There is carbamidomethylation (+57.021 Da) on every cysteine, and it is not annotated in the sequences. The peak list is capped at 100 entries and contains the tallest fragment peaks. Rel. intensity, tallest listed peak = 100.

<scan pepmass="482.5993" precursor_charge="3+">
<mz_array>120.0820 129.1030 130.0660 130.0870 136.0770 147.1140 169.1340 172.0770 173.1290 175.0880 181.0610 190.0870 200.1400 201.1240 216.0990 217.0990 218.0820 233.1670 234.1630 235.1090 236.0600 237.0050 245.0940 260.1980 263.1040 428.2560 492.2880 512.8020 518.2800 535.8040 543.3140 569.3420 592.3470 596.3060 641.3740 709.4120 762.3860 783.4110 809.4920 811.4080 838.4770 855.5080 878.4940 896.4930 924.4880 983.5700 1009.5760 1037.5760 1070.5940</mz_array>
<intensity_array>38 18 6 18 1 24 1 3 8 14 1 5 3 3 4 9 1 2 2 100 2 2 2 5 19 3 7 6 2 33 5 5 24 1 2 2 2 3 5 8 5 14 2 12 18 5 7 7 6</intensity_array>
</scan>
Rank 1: DFLSQGVRPS[Formyl]ALK - fairly high, 85%
PTMs: formylation on S10
Chemical formula: C64H104N18O20
Monoisotopic mass: 1444.7674 Da
Mass error: +6.0 ppm
Cleavages seen: 7 of 12
Measured neutral mass: 1444.776 Da
Residues whose order the peaks leave open: D1-F2, G6-R8, P9-A11
Peaks accounted for: 147.1140 y1, 260.1980 y2, 543.3140 y5, 855.5080 y8, 428.2560 y8(2+), 983.5700 y9, 492.2880 y9(2+), 1070.5940 y10, 535.8040 y10(2+), 592.3470 y11(2+), 263.1040 b2, 129.1030 y1-18, 130.0870 y1-17, 838.4770 y8-17, 245.0940 b2-18, 235.1090 a2, 173.1290 int. LS-28, 201.1240 int. LS, 216.0990 int. SQ, 120.0820 immonium F

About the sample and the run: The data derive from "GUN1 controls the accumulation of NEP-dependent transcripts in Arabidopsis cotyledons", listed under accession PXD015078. Species: Arabidopsis thaliana. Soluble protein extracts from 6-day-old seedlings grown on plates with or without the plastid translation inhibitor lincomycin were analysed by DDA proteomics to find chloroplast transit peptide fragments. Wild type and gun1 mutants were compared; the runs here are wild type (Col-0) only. Sample conditions: strain: Col-0; genotype: wild type; material: seedlings (cotyledons); treatment: lincomycin; time: 6 days after sowing; extract: soluble protein fraction. Cleaved with trypsin. Instrument: Q Exactive.